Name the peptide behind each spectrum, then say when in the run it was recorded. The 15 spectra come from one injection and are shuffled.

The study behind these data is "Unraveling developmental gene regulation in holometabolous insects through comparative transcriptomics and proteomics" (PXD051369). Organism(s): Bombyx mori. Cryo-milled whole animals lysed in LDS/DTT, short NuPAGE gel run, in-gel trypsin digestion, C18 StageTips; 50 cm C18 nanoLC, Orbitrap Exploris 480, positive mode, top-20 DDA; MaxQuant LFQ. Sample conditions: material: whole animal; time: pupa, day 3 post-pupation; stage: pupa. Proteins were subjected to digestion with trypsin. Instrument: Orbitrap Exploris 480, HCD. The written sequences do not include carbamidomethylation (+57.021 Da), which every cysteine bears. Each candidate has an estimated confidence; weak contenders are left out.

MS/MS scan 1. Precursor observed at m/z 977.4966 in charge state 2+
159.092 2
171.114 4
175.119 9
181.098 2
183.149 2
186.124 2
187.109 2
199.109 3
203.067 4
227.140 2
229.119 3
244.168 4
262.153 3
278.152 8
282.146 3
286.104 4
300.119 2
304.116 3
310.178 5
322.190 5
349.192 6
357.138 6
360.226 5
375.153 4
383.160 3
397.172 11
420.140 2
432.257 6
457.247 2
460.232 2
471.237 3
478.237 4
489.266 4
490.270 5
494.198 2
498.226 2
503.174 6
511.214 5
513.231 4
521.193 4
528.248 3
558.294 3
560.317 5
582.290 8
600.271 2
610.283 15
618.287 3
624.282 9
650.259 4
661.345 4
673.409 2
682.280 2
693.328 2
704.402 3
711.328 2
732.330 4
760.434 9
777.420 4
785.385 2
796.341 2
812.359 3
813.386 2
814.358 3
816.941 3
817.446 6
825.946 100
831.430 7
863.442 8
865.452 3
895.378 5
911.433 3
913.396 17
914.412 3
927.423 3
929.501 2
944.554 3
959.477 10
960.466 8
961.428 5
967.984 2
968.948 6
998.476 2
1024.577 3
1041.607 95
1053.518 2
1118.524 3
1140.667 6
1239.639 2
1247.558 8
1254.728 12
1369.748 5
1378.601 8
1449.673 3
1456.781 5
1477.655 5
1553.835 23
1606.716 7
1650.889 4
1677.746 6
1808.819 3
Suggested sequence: SDTPPSDNVPLASIQGLSR 99%
Explained peaks: y1 175.119; y2 262.153; y4 432.257; y5 560.317; y7 760.434; y9 944.554; y10 1041.607; y11 1140.667; y12 1254.728; y13 1369.748; y14 1456.781; y15 1553.835; y15^2 777.420; y16 1650.889; y16^2 825.946; b2 203.067; b3 304.116; b5 498.226; b9 913.396; y10-17 1024.577; y16-18^2 816.941; b3-18 286.104; b4-18 383.160; b9-18 895.378; internal GL 171.114; internal TP-18 181.098; internal TP 199.109; internal PPS 282.146; internal PSD 300.119; internal PPSD 397.172; internal PPSDN 511.214; internal PSDNV 513.231; internal PPSDNV 610.283; y16-18^2 isotope 817.446
Retention time: 89.9 min

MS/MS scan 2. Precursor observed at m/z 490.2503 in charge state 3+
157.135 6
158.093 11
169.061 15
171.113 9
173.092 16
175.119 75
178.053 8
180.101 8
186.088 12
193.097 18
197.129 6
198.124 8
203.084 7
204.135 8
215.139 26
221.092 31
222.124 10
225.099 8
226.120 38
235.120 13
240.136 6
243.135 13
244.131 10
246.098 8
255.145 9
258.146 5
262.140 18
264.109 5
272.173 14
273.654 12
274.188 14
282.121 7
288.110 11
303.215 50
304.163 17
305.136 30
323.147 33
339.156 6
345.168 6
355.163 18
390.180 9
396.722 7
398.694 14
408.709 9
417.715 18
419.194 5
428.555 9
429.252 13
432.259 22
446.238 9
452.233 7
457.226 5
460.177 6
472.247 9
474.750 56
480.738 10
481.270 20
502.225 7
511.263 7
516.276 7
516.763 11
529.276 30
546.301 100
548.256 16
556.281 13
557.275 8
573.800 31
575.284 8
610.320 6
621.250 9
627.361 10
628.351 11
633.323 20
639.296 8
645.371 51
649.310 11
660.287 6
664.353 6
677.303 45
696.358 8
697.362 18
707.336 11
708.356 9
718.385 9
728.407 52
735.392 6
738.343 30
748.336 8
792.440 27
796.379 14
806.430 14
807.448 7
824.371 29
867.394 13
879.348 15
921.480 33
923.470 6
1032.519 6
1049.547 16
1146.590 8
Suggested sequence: GQHPQEFVNEKR 99%
Explained peaks: y1 175.119; y2 303.215; y3 432.259; y4 546.301; y4^2 273.654; y5 645.371; y6 792.440; y6^2 396.722; y7 921.480; y8 1049.547; y9 1146.590; y9^2 573.800; y10^3 428.555; b2 186.088; b3 323.147; b5 548.256; b6 677.303; b6^2 339.156; b7 824.371; y4-17 529.276; y5-18 627.361; y5-17 628.351; y7-18^2 452.233; y8-17 1032.519; y8-17^2 516.763; y10-18^2 633.323; y11-18^2 697.362; b2-17 169.061; b3-18 305.136; b11-17^2 639.296; a2 158.093; a6 649.310; a7 796.379; internal PQ-28 198.124; internal PQ 226.120; internal HP 235.120; internal EK-18 240.136; internal EK 258.146; internal PQE 355.163
Retention time: 27.9 min

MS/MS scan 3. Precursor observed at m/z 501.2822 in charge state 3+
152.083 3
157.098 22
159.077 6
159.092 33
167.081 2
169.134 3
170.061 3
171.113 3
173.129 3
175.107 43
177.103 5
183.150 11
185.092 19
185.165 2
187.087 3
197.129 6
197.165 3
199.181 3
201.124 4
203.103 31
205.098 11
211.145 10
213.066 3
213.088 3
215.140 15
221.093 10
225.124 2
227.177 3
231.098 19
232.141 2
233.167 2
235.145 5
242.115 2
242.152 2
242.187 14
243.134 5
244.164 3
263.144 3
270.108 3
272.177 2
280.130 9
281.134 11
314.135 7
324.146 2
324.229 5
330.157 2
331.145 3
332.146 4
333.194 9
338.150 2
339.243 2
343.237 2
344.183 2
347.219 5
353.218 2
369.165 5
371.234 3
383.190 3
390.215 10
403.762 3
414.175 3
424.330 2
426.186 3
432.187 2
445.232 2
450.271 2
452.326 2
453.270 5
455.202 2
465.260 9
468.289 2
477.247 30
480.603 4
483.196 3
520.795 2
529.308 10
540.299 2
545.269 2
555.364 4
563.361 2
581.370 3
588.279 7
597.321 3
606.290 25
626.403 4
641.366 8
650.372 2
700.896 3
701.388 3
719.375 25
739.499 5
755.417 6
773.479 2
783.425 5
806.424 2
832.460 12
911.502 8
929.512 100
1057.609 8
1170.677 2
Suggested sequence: TTELKPLLESGWK 99%
Explained peaks: y2 333.194; y3 390.215; y4 477.247; y5 606.290; y6 719.375; y7 832.460; y8 929.512; y8^2 465.260; y9 1057.609; y9^2 529.308; y11^2 650.372; y12^2 700.896; b2 203.103; b3 332.146; b4 445.232; y5-18 588.279; y8-18 911.502; y9-17^2 520.795; y11-18^2 641.366; b2-18 185.092; b3-18 314.135; a2 175.107; internal PL-28 183.150; internal LL-28 199.181; internal PL 211.145; internal TE-18 213.088; internal EL-28 215.140; internal EL-18 225.124; internal LL 227.177; internal TE 231.098; internal LK 242.187; internal EL 243.134; internal PLL 324.229; internal LKP 339.243; internal TEL 344.183; internal LKPL 452.326; internal PLLE 453.270; imm. W 159.092
Retention time: 78.0 min

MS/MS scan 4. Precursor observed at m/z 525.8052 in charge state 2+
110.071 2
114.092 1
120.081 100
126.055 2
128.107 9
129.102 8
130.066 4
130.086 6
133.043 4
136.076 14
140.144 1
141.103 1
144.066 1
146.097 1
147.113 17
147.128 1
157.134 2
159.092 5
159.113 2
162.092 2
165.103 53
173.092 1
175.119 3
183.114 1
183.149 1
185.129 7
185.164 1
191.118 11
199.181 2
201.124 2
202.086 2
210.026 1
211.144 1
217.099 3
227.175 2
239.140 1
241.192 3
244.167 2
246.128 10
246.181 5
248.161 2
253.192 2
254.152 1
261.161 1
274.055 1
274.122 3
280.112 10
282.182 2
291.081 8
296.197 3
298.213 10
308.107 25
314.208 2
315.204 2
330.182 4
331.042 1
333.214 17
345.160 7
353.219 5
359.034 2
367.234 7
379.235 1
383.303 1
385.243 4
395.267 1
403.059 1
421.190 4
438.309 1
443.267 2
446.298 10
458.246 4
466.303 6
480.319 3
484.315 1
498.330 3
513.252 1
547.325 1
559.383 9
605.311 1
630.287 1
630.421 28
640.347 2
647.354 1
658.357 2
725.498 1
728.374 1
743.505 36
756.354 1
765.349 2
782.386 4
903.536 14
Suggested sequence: FCLALLSVK 99%
Explained peaks: y1 147.113; y2 246.181; y3 333.214; y4 446.298; y5 559.383; y6 630.421; y7 743.505; y8 903.536; b2 308.107; b3 421.190; b5 605.311; y1-18 129.102; y1-17 130.086; y3-18 315.204; y7-18 725.498; y8-18^2 443.267; a2 280.112; internal LA-28 157.134; internal LS-18 183.114; internal LA 185.129; internal LL-28 199.181; internal LS 201.124; internal LL 227.175; internal CL-28 246.128; internal CL 274.122; internal LLS-18 296.197; internal LAL 298.213; internal LLS 314.208; internal CLA 345.160; internal ALLS 385.243; internal CLAL 458.246; imm. F 120.081; imm. C(cam) 133.043
Retention time: 102.9 min

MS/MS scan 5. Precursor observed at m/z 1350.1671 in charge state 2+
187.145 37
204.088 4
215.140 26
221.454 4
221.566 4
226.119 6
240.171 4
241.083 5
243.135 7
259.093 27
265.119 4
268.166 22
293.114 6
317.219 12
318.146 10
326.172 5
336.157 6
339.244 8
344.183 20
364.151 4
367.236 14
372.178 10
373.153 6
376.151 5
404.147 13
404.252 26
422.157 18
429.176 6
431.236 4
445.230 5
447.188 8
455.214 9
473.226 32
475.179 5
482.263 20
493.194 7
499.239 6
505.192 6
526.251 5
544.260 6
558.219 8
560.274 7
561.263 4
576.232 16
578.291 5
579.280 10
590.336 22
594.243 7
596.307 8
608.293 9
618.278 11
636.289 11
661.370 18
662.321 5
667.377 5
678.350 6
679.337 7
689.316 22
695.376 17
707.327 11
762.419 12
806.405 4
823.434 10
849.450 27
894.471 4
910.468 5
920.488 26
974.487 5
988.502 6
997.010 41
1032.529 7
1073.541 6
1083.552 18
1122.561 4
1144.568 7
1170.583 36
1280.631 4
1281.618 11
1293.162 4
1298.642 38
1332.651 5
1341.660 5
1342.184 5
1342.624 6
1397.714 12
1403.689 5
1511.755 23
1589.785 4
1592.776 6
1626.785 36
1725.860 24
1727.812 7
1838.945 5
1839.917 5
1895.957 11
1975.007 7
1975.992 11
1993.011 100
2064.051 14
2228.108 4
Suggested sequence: TIEEYAPGLVDNVQSYASTAWSGLK 99%
Explained peaks: y3 317.219; y4 404.252; y5 590.336; y6 661.370; y7 762.419; y8 849.450; y9 920.488; y10 1083.552; y11 1170.583; y12 1298.642; y13 1397.714; y14 1511.755; y15 1626.785; y16 1725.860; y17 1838.945; y18 1895.957; y19 1993.011; y19^2 997.010; y20 2064.051; y20^2 1032.529; b2 215.140; b3 344.183; b4 473.226; b5 636.289; b6 707.327; b9 974.487; y12-18 1280.631; y12-17 1281.618; y19-18 1975.007; y19-17 1975.992; y19-17^2 988.502; b3-18 326.172; b4-18 455.214; b5-18 618.278; b6-18 689.316; a2 187.145; a4 445.230; a5 608.293; a6 679.337; parent-17^2 1341.660; internal APG 226.119; internal EE-18 241.083; internal IE 243.135; internal EE 259.093; internal EY-28 265.119; internal PGL 268.166; internal EY 293.114; internal EYA 364.151; internal PGLV 367.236; internal IEE 372.178; internal EEY-18 404.147; internal EEY 422.157; internal PGLVD 482.263; internal EEYA 493.194; internal PGLVDN 596.307
Retention time: 110.9 min

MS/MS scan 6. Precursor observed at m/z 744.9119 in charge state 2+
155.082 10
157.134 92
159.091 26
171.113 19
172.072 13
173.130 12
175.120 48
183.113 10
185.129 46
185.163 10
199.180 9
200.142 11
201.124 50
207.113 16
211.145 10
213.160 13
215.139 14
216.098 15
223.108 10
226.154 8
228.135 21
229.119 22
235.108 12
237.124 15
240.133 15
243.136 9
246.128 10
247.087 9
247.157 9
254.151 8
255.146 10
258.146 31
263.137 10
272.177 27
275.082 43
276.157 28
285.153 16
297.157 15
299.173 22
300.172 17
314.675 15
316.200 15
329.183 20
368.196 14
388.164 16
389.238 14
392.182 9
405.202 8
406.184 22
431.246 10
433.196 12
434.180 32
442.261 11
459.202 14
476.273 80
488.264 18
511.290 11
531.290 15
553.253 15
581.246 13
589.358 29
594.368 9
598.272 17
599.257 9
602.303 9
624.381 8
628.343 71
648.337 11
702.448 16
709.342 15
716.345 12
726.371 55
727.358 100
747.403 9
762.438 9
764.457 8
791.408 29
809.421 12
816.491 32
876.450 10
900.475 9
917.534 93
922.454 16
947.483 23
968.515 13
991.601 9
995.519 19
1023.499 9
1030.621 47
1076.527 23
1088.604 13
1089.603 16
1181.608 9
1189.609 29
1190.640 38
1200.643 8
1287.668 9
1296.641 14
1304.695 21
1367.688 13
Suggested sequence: ALNCLTNLISIEK 99%
Explained peaks: y2 276.157; y3 389.238; y4 476.273; y5 589.358; y6 702.448; y7 816.491; y8 917.534; y9 1030.621; y10 1190.640; y11 1304.695; b2 185.129; b3 299.173; b4 459.202; b8 900.475; y2-18 258.146; y11-17 1287.668; a2 157.134; internal LTN 329.183; internal LNC 388.164
Retention time: 101.7 min

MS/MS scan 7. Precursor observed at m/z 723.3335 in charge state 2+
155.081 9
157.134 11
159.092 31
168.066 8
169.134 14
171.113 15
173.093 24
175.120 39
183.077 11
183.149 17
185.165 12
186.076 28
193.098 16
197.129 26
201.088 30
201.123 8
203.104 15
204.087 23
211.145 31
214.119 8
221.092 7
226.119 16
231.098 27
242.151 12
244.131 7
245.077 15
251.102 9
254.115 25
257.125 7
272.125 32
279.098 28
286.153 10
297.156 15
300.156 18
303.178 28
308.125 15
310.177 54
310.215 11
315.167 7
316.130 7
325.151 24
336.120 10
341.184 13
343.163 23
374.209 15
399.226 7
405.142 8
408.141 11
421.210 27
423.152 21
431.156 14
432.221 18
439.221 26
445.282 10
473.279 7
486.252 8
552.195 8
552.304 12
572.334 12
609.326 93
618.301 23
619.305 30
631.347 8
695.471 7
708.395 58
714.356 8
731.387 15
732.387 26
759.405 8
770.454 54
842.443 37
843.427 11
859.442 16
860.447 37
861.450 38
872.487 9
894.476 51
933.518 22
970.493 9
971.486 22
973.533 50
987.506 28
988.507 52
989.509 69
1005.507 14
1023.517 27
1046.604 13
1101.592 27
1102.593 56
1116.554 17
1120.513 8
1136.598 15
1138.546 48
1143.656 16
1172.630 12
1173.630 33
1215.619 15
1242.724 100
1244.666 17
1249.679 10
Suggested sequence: SGYDEWVGLEYK 99%
Explained peaks: y2 310.177; y3 439.221; y4 552.304; y5 609.326; y6 708.395; y7 894.476; y8 1023.517; y9 1138.546; b3 308.125; b4 423.152; b5 552.195; y3-18 421.210; y8-18 1005.507; b4-18 405.142; internal GLE 300.156; internal GYD 336.120; internal VGLE 399.226; internal YDE 408.141; internal DEW 431.156; imm. W 159.092
Retention time: 86.9 min

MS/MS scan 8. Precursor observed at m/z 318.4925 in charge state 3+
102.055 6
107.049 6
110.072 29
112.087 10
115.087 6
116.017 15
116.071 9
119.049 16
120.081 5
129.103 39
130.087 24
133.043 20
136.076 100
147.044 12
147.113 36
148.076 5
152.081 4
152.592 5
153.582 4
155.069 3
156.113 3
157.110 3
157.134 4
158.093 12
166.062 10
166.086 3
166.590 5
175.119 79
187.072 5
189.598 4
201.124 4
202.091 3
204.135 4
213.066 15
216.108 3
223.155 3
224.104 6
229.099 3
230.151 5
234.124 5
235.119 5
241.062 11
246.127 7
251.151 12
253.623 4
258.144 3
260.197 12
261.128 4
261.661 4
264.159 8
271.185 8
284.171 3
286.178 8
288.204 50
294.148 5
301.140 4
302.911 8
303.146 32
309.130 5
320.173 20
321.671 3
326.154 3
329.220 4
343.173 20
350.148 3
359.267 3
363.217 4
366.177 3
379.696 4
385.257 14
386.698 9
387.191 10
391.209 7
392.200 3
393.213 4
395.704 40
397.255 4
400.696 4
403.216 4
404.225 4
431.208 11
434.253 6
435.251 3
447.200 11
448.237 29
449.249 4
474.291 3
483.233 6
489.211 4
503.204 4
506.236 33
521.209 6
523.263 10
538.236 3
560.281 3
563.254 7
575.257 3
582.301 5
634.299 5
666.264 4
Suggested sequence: YRADCIR 99%
Explained peaks: y1 175.119; y2 288.204; y3 448.237; y5 634.299; y6^2 395.704; b2 320.173; b3 391.209; b4 506.236; b4^2 253.623; b5 666.264; y1-18 157.110; y1-17 158.093; y3-17 431.208; y3-17^2 216.108; y6-18^2 386.698; y6-17^2 387.191; b2-17 303.146; b4-17 489.211; a3 363.217; internal AD 187.072; internal RAD 343.173; internal RADC 503.204; imm. R-17 112.087; imm. C(cam) 133.043; imm. Y 136.076
Retention time: 26.5 min

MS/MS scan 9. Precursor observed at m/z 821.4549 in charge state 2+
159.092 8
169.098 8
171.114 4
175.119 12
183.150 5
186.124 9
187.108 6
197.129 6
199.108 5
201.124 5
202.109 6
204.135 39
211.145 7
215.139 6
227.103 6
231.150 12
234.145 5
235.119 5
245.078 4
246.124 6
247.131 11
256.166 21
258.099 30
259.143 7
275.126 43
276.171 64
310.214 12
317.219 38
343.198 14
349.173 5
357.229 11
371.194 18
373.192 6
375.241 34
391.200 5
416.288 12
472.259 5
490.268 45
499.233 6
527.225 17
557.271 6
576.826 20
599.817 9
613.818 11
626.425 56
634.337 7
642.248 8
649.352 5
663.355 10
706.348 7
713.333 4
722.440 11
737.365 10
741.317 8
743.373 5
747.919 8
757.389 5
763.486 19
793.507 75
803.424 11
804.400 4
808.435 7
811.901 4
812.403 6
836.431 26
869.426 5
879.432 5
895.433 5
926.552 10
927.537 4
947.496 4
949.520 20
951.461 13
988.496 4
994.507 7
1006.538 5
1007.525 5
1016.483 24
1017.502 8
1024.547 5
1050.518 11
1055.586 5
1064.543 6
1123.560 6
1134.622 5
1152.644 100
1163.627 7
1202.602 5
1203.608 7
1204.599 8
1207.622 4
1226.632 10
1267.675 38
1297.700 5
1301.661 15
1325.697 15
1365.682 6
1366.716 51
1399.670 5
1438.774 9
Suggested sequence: FKVDPEYHPLVIGK 99%
Explained peaks: y2 204.135; y3 317.219; y4 416.288; y6 626.425; y7 763.486; y8 926.552; y9 1055.586; y10 1152.644; y10^2 576.826; y11 1267.675; y11^2 634.337; y13^2 747.919; b2 276.171; b3 375.241; b4 490.268; b7 879.432; b8 1016.483; b9^2 557.271; b10 1226.632; b10^2 613.818; b11 1325.697; b11^2 663.355; b12 1438.774; y2-18 186.124; y2-17 187.108; y10-18 1134.622; b2-17 259.143; b3-18 357.229; b4-18 472.259; a8 988.496; a11 1297.700; internal IG 171.114; internal PL-28 183.150; internal PE-28 199.108; internal PL 211.145; internal PE 227.103; internal HP 235.119; internal PLV 310.214; internal KVD 343.198; internal PEYH 527.225; internal PEYHPL 737.365
Retention time: 71.6 min

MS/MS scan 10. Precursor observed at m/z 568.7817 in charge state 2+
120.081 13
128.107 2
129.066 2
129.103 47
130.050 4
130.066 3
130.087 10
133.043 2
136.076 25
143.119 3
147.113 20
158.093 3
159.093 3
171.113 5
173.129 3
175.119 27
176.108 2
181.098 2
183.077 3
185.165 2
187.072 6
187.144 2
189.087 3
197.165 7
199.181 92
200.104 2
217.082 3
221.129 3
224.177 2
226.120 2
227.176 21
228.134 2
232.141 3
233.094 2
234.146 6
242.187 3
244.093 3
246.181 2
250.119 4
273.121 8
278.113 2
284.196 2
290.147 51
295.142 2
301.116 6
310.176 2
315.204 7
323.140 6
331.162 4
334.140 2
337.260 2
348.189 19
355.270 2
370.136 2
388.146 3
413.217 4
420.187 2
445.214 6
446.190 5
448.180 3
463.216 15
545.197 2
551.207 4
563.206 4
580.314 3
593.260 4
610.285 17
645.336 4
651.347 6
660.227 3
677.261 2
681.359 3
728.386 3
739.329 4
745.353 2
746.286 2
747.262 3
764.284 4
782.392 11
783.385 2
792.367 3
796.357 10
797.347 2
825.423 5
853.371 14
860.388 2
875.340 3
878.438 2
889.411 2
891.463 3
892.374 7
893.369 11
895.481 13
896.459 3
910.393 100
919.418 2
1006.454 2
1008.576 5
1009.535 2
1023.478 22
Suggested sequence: ILGGGEFDNSK 99%
Explained peaks: y1 147.113; y2 234.146; y3 348.189; y4 463.216; y5 610.285; y6 739.329; y7 796.357; y8 853.371; y9 910.393; y10 1023.478; b2 227.176; b3 284.196; y1-18 129.103; y1-17 130.087; y3-17 331.162; y4-17 446.190; y5-17 593.260; y9-18 892.374; y9-17 893.369; y10-17 1006.454; a2 199.181; internal LG-28 143.119; internal LG 171.113; internal GE 187.072; internal LGG 228.134; internal GGE 244.093; internal GGGE 301.116; internal GEF 334.140; imm. F 120.081
Retention time: 50.9 min

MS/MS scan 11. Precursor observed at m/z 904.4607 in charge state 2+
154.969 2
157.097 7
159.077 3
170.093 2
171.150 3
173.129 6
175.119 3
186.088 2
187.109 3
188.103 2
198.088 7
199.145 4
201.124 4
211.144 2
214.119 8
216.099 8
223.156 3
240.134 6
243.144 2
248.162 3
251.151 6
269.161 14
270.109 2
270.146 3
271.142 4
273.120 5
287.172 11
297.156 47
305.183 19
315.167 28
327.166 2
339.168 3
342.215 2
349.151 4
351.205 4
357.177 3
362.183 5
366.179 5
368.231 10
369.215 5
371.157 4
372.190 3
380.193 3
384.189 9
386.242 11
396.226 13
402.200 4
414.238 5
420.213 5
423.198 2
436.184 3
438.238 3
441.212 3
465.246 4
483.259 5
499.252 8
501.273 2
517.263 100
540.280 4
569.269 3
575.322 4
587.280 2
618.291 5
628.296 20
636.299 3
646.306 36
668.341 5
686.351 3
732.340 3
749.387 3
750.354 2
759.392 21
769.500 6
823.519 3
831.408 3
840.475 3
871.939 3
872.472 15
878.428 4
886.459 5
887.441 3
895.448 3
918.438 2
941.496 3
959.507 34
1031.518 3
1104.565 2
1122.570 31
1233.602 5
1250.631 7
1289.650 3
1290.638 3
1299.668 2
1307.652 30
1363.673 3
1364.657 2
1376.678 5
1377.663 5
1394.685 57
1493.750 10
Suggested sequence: VGGTVSGQYSLIEPDGTK 99%
Explained peaks: y2 248.162; y3 305.183; y4 420.213; y5 517.263; y6 646.306; y7 759.392; y8 872.472; y9 959.507; y10 1122.570; y11 1250.631; y12 1307.652; y13 1394.685; y14 1493.750; b2 157.097; b3 214.119; b4 315.167; b5 414.238; b6 501.273; b8 686.351; y3-18 287.172; y4-18 402.200; y5-18 499.252; y6-18 628.296; y9-18 941.496; y10-18 1104.565; y11-17 1233.602; y12-18 1289.650; y13-18 1376.678; y13-17 1377.663; b4-18 297.156; b5-18 396.226; b6-18 483.259; b7-18 540.280; b8-18 668.341; b9-18 831.408; b10-18 918.438; b11-18 1031.518; a5 386.242; parent-18^2 895.448; internal GT 159.077; internal TV-28 173.129; internal GQ 186.088; internal VS 187.109; internal GGT-18 198.088; internal TV 201.124; internal GGT 216.099; internal PDG 270.109; internal SGQ 273.120; internal GQY 349.151; internal PDGT 371.157; internal VSGQ 372.190; internal SGQY 436.184
Retention time: 72.0 min

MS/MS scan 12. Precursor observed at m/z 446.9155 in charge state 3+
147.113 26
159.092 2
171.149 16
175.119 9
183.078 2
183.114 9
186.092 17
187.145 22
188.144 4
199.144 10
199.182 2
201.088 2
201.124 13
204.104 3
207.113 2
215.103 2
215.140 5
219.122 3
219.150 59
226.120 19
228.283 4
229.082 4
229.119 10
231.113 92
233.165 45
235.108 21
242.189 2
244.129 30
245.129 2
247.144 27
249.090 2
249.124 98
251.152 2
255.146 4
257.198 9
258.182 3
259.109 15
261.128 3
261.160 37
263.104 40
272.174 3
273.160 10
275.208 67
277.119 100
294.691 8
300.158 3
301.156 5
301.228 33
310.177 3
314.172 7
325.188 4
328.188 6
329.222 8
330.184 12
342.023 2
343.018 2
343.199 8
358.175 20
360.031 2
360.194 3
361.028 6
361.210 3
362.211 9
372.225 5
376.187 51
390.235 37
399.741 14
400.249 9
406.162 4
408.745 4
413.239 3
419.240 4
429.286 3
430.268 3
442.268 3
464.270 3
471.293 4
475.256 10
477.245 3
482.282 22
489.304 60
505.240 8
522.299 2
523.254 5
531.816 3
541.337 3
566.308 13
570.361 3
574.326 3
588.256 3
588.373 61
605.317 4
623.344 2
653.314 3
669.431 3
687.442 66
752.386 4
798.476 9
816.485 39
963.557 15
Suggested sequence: EFVFEVVVDKK 99%
Explained peaks: y1 147.113; y2 275.208; y3 390.235; y4 489.304; y5 588.373; y5^2 294.691; y6 687.442; y7 816.485; y7^2 408.745; y8 963.557; y8^2 482.282; y9^2 531.816; b2 277.119; b3 376.187; b4 523.254; y2-18 257.198; y2-17 258.182; y3-18 372.225; y4-18 471.293; y5-18 570.361; y6-18 669.431; y7-18 798.476; y7-18^2 399.741; b2-18 259.109; b3-18 358.175; a2 249.124; internal VV-28 171.149; internal VV 199.144; internal EV-28 201.124; internal VD 215.103; internal FV-28 219.150; internal EV 229.119; internal DK 244.129; internal FV 247.144; internal EVV-18 310.177; internal VVD 314.172; internal EVV 328.188; internal VDK 343.199; internal VVVD 413.239; internal VVDK 442.268; internal VFEV 475.256
Retention time: 87.9 min

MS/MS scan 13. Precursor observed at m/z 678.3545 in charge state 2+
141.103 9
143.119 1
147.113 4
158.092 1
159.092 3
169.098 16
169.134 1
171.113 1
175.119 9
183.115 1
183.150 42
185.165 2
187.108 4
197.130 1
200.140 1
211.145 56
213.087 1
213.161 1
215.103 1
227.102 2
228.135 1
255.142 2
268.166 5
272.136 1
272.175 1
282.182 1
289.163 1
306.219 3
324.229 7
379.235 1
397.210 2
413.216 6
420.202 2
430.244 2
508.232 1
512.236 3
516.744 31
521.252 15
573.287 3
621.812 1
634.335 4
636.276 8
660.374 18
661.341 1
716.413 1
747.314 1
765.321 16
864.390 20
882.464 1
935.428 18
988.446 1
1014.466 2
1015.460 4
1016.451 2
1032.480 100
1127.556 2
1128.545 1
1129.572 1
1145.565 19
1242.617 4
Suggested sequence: LPLPAVEDTMNR 99%
Explained peaks: y1 175.119; y2 289.163; y3 420.202; y4 521.252; y5 636.276; y6 765.321; y7 864.390; y8 935.428; y9 1032.480; y9^2 516.744; y10 1145.565; y10^2 573.287; y11 1242.617; y11^2 621.812; b2 211.145; b3 324.229; y1-17 158.092; y2-17 272.136; y6-18 747.314; y9-18 1014.466; y9-17 1015.460; y9-17^2 508.232; y10-18 1127.556; y10-17 1128.545; b3-18 306.219; a2 183.150; internal PA-28 141.103; internal AV-28 143.119; internal PA 169.098; internal AV 171.113; internal PAV 268.166; internal LPA 282.182; internal PLPA 379.235; internal PAVE 397.210; internal PAVED 512.236
Retention time: 82.7 min

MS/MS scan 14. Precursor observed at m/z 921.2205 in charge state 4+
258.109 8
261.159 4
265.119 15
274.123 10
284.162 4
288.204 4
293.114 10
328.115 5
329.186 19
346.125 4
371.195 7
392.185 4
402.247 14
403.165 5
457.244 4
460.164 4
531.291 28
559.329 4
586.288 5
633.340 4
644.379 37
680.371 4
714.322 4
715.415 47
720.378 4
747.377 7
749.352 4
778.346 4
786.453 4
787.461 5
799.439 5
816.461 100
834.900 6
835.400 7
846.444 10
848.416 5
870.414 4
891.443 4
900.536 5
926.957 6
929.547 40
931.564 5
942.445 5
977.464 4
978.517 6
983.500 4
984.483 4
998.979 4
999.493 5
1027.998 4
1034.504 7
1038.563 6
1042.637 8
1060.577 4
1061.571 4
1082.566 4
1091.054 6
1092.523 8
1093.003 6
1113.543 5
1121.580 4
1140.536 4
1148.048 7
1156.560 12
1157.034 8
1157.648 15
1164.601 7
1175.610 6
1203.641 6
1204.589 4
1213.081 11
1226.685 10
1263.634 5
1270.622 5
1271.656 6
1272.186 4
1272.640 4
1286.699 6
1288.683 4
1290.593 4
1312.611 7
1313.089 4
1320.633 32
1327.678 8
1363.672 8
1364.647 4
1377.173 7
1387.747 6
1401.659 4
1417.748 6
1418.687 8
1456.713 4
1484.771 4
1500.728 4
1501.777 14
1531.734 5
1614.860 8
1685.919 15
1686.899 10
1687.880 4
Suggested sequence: SQIQEYVEYHGGAGVQHIAINTEDIITAIENLR 99%
Explained peaks: y2 288.204; y3 402.247; y4 531.291; y5 644.379; y6 715.415; y7 816.461; y8 929.547; y9 1042.637; y10 1157.648; y11 1286.699; y12 1387.747; y13 1501.777; y14 1614.860; y15 1685.919; y24^2 1271.656; y26^2 1417.748; y27^3 978.517; b3 329.186; b4 457.244; b5 586.288; b6 749.352; b7 848.416; b8 977.464; b9 1140.536; b17^2 942.445; b18^2 998.979; b19^2 1034.504; b20^2 1091.054; b21^2 1148.048; b24^2 1320.633; b25^2 1377.173; y7-17 799.439; y13-17 1484.771; internal QE 258.109; internal EY-28 265.119; internal EY 293.114; internal TED-18 328.115; internal TED 346.125; internal IQE 371.195; internal EYV 392.185
Retention time: 114.0 min

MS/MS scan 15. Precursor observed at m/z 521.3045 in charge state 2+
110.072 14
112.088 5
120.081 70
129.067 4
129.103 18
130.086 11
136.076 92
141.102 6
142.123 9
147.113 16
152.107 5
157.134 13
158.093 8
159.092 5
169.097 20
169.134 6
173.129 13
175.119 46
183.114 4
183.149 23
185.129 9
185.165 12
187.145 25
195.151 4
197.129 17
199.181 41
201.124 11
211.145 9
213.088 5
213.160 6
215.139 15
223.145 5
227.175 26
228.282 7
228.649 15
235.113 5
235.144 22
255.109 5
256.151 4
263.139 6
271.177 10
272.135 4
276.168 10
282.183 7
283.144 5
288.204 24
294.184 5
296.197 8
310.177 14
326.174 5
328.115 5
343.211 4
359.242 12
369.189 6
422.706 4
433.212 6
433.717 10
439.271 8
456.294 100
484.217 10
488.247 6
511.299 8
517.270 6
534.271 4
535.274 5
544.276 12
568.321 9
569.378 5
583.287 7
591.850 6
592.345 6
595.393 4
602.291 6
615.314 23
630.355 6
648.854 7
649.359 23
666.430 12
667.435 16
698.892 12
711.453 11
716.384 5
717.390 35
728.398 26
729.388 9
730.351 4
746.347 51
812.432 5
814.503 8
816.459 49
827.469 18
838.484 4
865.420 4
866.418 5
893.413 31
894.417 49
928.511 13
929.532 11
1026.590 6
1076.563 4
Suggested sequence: LTVLASFYK 99%
Explained peaks: y1 147.113; y2 310.177; y4 544.276; y5 615.314; y6 728.398; y7 827.469; y8 928.511; b2 215.139; y1-18 129.103; y1-17 130.086; b2-18 197.129; b3-18 296.197; a2 187.145; imm. F 120.081; imm. Y 136.076
Retention time: 88.5 min